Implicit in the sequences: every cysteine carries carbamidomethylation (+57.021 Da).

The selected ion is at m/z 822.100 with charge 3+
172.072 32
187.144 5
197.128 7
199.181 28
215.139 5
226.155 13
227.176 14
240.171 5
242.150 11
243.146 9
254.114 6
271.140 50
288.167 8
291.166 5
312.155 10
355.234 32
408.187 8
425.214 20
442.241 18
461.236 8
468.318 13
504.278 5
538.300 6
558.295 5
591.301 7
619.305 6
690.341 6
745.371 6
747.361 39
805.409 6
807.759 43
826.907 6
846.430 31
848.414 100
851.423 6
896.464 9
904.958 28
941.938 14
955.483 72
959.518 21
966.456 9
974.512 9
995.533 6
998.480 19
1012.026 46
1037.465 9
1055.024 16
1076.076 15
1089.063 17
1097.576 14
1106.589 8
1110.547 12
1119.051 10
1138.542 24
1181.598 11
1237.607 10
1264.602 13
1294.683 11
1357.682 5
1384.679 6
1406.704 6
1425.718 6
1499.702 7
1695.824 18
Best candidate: NGVK[+43.0058]ITLPVDFVTADKFDENAK
Posterior probability: 0.99
Elemental formula: C110H174N28O36; Monoisotopic mass: 2463.2646 Da; Matched intensity: 53%; Backbone bonds with an ion: 13 of 21; Neutral mass: 2463.278 Da; Residues whose order the peaks leave open: N1-G2, P8-V9, T13-A14, K16-D18, E19-K22
Peak labels: y4 = 461.24, y7 = 851.42, y8 = 966.46, y10 = 1138.54, y11 = 1237.61, y11^2 = 619.31, y12 = 1384.68, y13 = 1499.70, y15 = 1695.82, y15^2 = 848.41, y16^2 = 904.96, y17^2 = 955.48, y18^2 = 1012.03, y19^2 = 1097.58, b2 = 172.07, b3 = 271.14, b4 = 442.24, y19-17^2 = 1089.06, b3-17 = 254.11, b4-17 = 425.21, b5-17 = 538.30, a3 = 243.15, internal IT-28 = 187.14, internal PV = 197.13, internal IT = 215.14, internal PVD = 312.16, internal PVDFV = 558.30

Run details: This sample is of Homo sapiens origin. Sample conditions: material: glioblastoma cell line cells. The fragments were produced by HCD.